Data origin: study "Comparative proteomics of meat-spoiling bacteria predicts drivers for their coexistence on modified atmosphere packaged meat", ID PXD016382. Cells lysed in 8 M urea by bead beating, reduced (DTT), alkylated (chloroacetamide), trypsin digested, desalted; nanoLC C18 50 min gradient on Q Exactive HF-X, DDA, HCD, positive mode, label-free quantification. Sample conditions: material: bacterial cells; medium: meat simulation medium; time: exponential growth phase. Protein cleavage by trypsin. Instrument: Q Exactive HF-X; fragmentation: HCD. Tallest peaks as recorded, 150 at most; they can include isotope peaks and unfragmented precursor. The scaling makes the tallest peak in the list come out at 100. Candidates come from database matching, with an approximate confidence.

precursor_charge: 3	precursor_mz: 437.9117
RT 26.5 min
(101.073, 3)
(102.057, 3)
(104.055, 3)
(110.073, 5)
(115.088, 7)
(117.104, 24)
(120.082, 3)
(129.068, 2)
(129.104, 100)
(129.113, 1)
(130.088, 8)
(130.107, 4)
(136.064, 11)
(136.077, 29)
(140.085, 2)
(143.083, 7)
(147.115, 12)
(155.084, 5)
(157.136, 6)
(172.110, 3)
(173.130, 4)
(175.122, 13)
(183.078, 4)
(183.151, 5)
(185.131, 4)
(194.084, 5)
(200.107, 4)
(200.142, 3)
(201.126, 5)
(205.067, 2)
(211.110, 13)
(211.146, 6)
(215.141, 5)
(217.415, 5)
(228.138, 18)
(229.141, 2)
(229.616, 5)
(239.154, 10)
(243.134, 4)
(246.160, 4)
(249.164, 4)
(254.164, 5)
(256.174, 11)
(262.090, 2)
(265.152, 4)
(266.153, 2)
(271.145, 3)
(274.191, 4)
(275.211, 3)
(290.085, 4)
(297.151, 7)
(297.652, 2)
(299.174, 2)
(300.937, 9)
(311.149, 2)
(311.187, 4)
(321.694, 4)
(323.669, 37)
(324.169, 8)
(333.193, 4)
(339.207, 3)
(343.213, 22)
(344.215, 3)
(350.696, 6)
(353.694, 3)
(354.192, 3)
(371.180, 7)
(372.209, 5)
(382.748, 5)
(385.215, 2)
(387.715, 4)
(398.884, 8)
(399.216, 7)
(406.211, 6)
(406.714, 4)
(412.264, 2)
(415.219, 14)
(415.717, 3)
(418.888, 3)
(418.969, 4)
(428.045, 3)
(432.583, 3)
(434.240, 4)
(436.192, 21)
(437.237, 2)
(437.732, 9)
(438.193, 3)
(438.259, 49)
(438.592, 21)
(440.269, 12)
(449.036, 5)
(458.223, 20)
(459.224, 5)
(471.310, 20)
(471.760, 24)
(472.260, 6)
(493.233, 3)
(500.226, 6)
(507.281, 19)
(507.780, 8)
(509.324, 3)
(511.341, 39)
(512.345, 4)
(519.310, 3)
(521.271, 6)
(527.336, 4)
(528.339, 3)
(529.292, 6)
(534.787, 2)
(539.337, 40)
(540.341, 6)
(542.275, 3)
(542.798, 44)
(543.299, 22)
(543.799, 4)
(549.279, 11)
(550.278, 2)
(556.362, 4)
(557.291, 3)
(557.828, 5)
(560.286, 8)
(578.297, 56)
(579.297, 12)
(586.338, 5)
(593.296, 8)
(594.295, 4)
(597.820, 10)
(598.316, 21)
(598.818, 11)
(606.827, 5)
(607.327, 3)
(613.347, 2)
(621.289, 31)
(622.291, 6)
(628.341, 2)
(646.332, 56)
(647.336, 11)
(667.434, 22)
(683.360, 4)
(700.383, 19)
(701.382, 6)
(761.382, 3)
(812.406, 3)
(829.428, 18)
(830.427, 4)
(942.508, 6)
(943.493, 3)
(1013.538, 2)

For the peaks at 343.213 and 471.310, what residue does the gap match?
The observed gap, 128.097, agrees with the residue mass of lysine (K), 128.095.

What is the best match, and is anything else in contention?
VQAALENDKPAR
Match confidence: 99%
Alternatives: n/a

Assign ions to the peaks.
| m/z | ion |
|---|---|
| 101.073 | Imm-Q |
| 102.057 | Imm-E |
| 172.110 | y3^2 |
| 175.122 | y1 |
| 200.142 | a2 |
| 211.110 | b2-NH3 |
| 228.138 | b2 |
| 229.141 | b2 13C |
| 246.160 | y2 |
| 271.145 | internal-QAA |
| 299.174 | b3 |
| 343.213 | y3 |
| 344.215 | y3 13C |
| 350.696 | y6^2 |
| 385.215 | internal-AALE |
| 406.211 | y7-H2O^2 |
| 406.714 | y7-H2O^2 13C |
| 415.219 | y7^2 |
| 415.717 | y7^2 13C |
| 471.310 | y4 |
| 471.760 | y8^2 |
| 472.260 | y8^2 13C |
| 507.281 | y9^2 |
| 507.780 | y9^2 13C |
| 542.798 | y10^2 |
| 543.299 | y10^2 13C |
| 543.799 | y10^2 13C2 |
| 586.338 | y5 |
| 597.820 | y11-H2O^2 |
| 598.316 | y11-NH3^2 |
| 598.818 | y11-NH3^2 13C |
| 606.827 | y11^2 |
| 607.327 | y11^2 13C |
| 683.360 | y6-NH3 |
| 700.383 | y6 |
| 701.382 | y6 13C |
| 812.406 | y7-NH3 |
| 829.428 | y7 |
| 830.427 | y7 13C |
| 942.508 | y8 |
Another precursor seems to contribute: RPGM(+15.99)YIGSTSAR (3+), giving b2 254.164, b3 311.187, y3 333.193, y4 434.240, b4 458.223, y5 521.271, y6 578.297, b5 621.289